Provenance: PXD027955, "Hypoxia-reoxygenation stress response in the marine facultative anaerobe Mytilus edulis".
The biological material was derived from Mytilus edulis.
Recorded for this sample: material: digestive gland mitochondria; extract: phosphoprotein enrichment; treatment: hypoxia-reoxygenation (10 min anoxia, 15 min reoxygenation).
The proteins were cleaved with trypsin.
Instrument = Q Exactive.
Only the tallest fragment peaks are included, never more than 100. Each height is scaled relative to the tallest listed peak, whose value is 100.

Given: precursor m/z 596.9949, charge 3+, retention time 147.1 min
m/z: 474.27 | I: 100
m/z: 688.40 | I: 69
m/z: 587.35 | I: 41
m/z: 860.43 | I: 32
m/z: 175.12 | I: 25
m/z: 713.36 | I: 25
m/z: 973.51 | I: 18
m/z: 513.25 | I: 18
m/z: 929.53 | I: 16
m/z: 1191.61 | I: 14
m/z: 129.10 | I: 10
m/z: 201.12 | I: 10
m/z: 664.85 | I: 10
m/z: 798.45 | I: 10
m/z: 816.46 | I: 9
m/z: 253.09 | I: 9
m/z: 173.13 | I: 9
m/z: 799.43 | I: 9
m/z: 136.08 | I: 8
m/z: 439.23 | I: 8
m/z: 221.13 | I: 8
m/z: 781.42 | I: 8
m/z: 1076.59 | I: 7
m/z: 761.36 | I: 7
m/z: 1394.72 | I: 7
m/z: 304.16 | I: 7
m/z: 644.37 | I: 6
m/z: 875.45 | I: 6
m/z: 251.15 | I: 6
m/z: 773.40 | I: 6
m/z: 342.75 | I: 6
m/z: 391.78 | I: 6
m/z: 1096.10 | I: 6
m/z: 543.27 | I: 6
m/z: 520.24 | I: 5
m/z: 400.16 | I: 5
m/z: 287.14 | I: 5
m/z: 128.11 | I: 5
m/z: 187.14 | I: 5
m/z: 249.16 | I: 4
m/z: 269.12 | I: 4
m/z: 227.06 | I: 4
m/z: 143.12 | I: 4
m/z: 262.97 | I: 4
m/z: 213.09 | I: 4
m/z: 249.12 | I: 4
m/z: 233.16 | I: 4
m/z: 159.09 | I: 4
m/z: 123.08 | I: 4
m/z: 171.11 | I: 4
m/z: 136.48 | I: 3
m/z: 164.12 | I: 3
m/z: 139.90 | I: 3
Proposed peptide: VTFIHDFLQTIGIER
Assignment confidence: 99%
Competing matches: none in contention
Molecular formula: C83H129N21O23 | Theoretical neutral mass: 1787.9570 Da | Backbone bonds with an ion: 10 of 14 | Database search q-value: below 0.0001 | Source protein: Endonuclease/exonuclease/phosphatase domain-containing protein (MEDL_37293, A0A8S3ST26) | Residues: 613-627 | Precursor neutral mass: 1787.963 Da | Stretches of unproven order: V1-T2, F3-I4, H5-D6, G12-I13
Assigned peaks: 143.12 [internal-IG-28], 171.11 [internal-IG], 173.13 [a2], 175.12 [y1], 201.12 [b2], 221.13 [internal-TF-28], 249.12 [internal-TF], 251.15 [internal-IH], 253.09 [internal-HD], 287.14 [y2-17], 304.16 [y2], 400.16 [internal-HDF], 474.27 [y4], 513.25 [internal-FIHD], 587.35 [y5], 664.85 [y11^2], 688.40 [y6], 713.36 [b6], 798.45 [y7-18], 799.43 [y7-17], 816.46 [y7], 860.43 [b7], 929.53 [y8], 973.51 [b8], 1076.59 [y9]